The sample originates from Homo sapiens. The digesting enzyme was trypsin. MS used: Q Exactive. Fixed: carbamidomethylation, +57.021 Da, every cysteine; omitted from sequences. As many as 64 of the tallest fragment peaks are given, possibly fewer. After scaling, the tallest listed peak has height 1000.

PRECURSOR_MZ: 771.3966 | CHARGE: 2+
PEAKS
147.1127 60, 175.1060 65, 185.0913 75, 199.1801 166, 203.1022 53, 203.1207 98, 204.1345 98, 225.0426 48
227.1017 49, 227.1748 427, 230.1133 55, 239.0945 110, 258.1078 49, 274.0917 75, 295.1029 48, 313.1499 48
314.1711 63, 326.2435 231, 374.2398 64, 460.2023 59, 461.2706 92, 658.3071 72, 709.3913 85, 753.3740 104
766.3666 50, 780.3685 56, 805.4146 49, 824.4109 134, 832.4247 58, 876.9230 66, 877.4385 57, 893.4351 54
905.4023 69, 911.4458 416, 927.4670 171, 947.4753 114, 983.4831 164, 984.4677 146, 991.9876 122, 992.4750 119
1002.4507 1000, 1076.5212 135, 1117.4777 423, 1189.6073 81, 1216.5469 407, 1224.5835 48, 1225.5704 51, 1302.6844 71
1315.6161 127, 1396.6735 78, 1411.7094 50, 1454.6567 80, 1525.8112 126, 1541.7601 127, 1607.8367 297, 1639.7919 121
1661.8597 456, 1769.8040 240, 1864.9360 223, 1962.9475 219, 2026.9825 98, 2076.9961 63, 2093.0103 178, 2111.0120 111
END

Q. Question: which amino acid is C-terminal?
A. Lysine, i.e. K.

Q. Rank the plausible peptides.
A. LLVVDPETDEHFK
Probability correct: 0.99

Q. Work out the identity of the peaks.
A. {"1002.4507": "y8", "227.1748": "b2", "1117.4777": "y9", "1216.5469": "y10", "326.2435": "b3", "199.1801": "a2", "1315.6161": "y11", "658.3071": "y11++", "905.4023": "y7", "314.1711": "internal VVD", "147.1127": "y1"}